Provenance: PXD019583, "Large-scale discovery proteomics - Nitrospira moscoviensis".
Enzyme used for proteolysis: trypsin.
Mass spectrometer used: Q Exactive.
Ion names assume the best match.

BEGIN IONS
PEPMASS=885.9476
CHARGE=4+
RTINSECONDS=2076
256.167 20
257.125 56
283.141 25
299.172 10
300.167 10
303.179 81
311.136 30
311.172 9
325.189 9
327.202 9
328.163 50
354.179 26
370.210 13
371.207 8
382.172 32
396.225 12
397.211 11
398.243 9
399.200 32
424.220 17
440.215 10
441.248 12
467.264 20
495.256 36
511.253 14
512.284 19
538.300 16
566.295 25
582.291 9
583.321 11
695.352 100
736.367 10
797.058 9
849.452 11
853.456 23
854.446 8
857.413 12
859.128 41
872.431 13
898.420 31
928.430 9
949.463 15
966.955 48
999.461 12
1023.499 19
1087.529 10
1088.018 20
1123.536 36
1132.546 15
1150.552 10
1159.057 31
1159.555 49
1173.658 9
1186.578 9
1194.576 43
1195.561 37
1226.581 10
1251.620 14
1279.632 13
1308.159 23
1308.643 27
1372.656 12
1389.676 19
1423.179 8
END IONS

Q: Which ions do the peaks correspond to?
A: 303.179 y3, 1132.546 y11, 695.352 y13++, 898.420 y17++, 966.955 y18++, 1023.499 y19++, 1088.018 y20++, 1123.536 y21++, 1159.057 y22++, 1194.576 y23++, 1279.632 y25++, 872.431 y26+++, 1372.656 y27++, 1423.179 y28++, 257.125 b3, 328.163 b4, 399.200 b5, 512.284 b6, 583.321 b7, 1150.552 y22-NH3++, 311.136 b4-NH3, 382.172 b5-NH3, 495.256 b6-NH3, 566.295 b7-NH3, 300.167 a4, 371.207 a5, 256.167 int(AAL), 299.172 int(GGLA), 327.202 int(AALA), 370.210 int(NAAL), 1159.555 y22++ 13C

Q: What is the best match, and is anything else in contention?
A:
  AANAALALTEGGLAAAEIHGYADTRPVMANTTDAGR 99%

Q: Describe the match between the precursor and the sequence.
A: The calculated m/z comes out at 885.9429, for an error of +5.2 ppm.

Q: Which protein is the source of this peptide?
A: Putative Outer membrane protein, OmpA/MotB family (NITMOv2_0198, A0A0K2G6R5), residues 368 to 403.

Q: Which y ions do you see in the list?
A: y3, y11, y13, y17, y18, y19, y20, y21, y22, y23, y25, y26, y27 and y28.

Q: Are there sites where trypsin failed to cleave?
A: No missed sites.